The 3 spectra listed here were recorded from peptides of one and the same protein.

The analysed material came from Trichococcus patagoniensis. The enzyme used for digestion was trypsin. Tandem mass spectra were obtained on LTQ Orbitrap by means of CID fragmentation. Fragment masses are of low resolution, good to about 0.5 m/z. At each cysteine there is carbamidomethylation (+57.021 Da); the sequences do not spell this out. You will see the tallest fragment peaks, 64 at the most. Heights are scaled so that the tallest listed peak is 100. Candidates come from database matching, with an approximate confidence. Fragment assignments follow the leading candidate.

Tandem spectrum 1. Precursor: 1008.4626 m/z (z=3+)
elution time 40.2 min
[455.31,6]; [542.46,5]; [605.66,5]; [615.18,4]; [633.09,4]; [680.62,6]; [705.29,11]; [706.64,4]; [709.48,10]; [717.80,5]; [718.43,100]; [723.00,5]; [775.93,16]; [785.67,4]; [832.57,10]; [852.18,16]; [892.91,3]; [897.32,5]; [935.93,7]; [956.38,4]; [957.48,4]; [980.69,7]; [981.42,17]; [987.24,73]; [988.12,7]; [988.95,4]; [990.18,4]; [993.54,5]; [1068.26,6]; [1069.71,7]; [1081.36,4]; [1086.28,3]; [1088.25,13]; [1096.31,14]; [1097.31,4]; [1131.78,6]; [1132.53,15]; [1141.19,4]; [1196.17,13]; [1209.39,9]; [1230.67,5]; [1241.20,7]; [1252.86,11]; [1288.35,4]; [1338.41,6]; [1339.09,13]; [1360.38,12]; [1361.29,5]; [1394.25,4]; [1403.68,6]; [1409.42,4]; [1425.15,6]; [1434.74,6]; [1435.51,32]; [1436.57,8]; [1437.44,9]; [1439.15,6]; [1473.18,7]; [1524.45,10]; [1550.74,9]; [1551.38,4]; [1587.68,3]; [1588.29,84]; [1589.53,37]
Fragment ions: 615.18 [b6-H2O], 633.09 [b6], 680.62 [b12++], 705.29 [y5], 718.43 [y11++], 775.93 [y12++], 832.57 [y13++], 852.18 [y6], 981.42 [y7], 1068.26 [b10], 1086.28 [b19++], 1088.25 [y17++], 1096.31 [y8], 1097.31 [y8 isotope], 1131.78 [y18++], 1196.17 [y19++], 1209.39 [y9], 1252.86 [y20++], 1339.09 [y22++], 1360.38 [b12], 1361.29 [b12 isotope], 1425.15 [b24++], 1435.51 [y11], 1436.57 [y11 isotope], 1550.74 [y12], 1588.29 [b14]
Possible sequences:
1) M(+15.99)AETALKSYGYELDPELDEFYTEHR (confidence 99%)

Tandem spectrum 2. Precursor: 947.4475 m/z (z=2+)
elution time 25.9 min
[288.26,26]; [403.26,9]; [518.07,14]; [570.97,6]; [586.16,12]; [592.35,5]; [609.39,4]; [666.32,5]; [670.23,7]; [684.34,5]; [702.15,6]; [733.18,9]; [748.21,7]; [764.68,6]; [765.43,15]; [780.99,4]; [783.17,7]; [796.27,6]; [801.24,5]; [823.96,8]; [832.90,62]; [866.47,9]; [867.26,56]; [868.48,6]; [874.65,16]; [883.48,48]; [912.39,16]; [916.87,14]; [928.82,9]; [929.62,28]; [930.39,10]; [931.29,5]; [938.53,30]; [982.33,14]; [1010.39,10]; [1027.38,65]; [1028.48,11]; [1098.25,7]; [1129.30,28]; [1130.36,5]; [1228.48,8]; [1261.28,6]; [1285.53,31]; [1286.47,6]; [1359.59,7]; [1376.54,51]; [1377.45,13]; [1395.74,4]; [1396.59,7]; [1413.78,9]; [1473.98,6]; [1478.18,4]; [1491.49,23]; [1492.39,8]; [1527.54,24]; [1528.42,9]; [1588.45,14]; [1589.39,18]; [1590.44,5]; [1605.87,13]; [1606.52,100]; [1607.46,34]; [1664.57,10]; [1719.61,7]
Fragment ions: 288.26 [y2], 403.26 [y3], 518.07 [y4], 592.35 [b5-NH3], 609.39 [b5], 666.32 [b6], 748.21 [b7-NH3], 765.43 [b7], 796.27 [y6], 823.96 [y14-H2O++], 832.90 [y14++], 867.26 [y7], 883.48 [y15++], 912.39 [b8], 938.53 [p-H2O++], 982.33 [y8], 1010.39 [b9-NH3], 1027.38 [b9], 1028.48 [b9 isotope], 1129.30 [y9], 1130.36 [y9 isotope], 1228.48 [y10], 1285.53 [y11], 1286.47 [y11 isotope], 1359.59 [b12-NH3], 1376.54 [b12], 1377.45 [b12 isotope], 1396.59 [y12-NH3], 1491.49 [b13], 1492.39 [b13 isotope], 1527.54 [y13], 1528.42 [y13 isotope], 1606.52 [b14], 1607.46 [b14 isotope], 1664.57 [y14], 1719.61 [b15]
Possible sequences:
1) KTHNQGVFDAYDDDIR (confidence 99%)

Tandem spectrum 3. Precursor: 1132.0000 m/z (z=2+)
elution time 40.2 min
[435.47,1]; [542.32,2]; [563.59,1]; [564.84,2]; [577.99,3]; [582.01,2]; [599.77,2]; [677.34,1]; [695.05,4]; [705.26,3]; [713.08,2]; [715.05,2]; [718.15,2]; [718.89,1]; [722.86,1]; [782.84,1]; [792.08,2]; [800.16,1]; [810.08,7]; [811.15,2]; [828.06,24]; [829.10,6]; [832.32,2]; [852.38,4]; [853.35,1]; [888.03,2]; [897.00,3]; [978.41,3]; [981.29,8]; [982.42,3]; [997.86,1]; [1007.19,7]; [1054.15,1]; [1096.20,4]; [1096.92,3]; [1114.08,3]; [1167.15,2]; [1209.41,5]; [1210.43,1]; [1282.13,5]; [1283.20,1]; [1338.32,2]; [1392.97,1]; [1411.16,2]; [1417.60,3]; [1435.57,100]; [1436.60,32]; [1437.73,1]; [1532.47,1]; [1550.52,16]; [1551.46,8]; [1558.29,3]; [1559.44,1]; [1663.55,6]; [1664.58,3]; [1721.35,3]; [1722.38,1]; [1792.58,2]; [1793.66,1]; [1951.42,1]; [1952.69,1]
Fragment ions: 542.32 [y4], 695.05 [b6-H2O], 705.26 [y5], 713.08 [b6], 718.15 [y11++], 810.08 [b7-H2O], 811.15 [b7-H2O isotope], 828.06 [b7], 829.10 [b7 isotope], 852.38 [y6], 853.35 [y6 isotope], 897.00 [y14++], 978.41 [y15++], 981.29 [y7], 982.42 [y7 isotope], 1096.20 [y8], 1167.15 [b10], 1209.41 [y9], 1210.43 [y9 isotope], 1417.60 [y11-H2O], 1435.57 [y11], 1436.60 [y11 isotope], 1550.52 [y12], 1551.46 [y12 isotope], 1558.29 [b13], 1559.44 [b13 isotope], 1663.55 [y13], 1664.58 [y13 isotope], 1721.35 [b14], 1722.38 [b14 isotope]
Possible sequences:
1) SYGYELDPELDEFYTEHR (confidence 99%)

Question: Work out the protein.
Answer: Formate acetyltransferase (C8U37_10680, A0A2T5IM95).

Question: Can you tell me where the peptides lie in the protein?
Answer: MAETALKSYGYELDPELDEFYTEHR (111-135), SYGYELDPELDEFYTEHR (118-135), KTHNQGVFDAYDDDIR (136-151).

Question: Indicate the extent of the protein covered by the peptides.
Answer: 41 of 756 residues, which is 5%.